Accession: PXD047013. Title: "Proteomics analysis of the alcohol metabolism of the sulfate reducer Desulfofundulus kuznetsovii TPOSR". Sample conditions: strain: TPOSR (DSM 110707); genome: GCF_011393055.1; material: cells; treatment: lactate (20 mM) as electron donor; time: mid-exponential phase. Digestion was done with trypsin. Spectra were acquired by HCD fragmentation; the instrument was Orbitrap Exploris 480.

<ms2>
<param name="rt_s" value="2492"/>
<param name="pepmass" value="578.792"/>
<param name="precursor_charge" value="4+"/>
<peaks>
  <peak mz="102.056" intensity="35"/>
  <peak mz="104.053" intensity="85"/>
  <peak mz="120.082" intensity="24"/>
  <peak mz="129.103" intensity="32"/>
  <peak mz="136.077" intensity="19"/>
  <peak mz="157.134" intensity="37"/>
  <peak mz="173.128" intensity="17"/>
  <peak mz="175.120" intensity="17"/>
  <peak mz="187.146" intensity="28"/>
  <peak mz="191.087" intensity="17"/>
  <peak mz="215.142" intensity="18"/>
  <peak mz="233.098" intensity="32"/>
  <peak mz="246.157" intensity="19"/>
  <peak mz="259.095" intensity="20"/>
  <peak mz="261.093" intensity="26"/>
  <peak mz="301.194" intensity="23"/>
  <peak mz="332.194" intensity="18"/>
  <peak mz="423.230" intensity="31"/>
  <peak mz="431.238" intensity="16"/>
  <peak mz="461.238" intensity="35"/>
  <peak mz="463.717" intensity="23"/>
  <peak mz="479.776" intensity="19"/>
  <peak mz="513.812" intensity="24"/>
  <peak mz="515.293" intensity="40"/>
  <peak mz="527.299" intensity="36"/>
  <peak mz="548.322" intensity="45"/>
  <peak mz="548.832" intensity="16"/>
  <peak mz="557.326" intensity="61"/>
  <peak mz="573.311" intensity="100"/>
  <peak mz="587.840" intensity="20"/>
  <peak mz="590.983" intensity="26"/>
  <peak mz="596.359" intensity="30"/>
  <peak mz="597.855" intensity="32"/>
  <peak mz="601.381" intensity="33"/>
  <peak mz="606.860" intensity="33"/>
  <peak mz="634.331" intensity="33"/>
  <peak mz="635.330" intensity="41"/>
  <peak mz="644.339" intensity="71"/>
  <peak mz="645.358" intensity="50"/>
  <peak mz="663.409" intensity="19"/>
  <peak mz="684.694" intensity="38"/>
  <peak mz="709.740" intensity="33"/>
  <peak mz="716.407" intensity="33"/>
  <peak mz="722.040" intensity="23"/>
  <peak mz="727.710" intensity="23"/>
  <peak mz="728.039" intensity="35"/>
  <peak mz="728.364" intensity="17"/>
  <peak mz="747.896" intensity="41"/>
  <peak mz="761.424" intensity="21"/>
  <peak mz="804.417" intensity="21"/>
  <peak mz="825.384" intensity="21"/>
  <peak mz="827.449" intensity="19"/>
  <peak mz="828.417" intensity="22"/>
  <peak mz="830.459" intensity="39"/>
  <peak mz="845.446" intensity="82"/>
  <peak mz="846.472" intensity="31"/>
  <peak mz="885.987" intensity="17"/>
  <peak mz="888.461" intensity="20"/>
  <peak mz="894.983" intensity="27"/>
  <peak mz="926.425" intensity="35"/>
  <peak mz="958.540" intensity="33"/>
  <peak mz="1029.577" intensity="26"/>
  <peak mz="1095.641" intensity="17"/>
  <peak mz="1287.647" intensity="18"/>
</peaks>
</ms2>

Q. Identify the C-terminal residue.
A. Lysine [K].

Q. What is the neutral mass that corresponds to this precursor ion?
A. That works out to 2311.139 Da: (m/z − 1.00728) × 4.

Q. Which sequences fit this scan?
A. MEFRFNTVEEAIEDIRQGK
Probability correct: 0.99

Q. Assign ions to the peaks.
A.
m/z 102.056: E immonium
m/z 104.053: M immonium
m/z 120.082: F immonium
m/z 129.103: y1-H2O+
m/z 233.098: a2+
m/z 259.095: EE internal
m/z 261.093: b2+
m/z 301.194: y5++
m/z 332.194: y3+
m/z 423.230: y7++
m/z 463.717: b7++
m/z 479.776: y8++
m/z 515.293: y9++
m/z 601.381: y5+
m/z 635.330: y11-H2O++
m/z 644.339: y11++
m/z 684.694: y17+++
m/z 716.407: y6+
m/z 727.710: y18+++
m/z 728.039: y18+++ iso1
m/z 825.384: b6+
m/z 827.449: y7-H2O+
m/z 828.417: y7-NH3+
m/z 845.446: y7+
m/z 926.425: b7+
m/z 958.540: y8+
m/z 1029.577: y9+
m/z 1287.647: y11+

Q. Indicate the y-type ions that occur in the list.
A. y3, y5, y6, y7, y8, y9, y11, y17 and y18.

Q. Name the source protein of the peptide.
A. Riboflavin biosynthesis protein RibBA (ribBA, A0A1M6KFX9, Desulfofundulus thermosubterraneus), residues 1 to 19.

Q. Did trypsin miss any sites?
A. Missed cleavage count: 2; located after R4 and R16.

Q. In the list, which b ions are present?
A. b2, b6 and b7.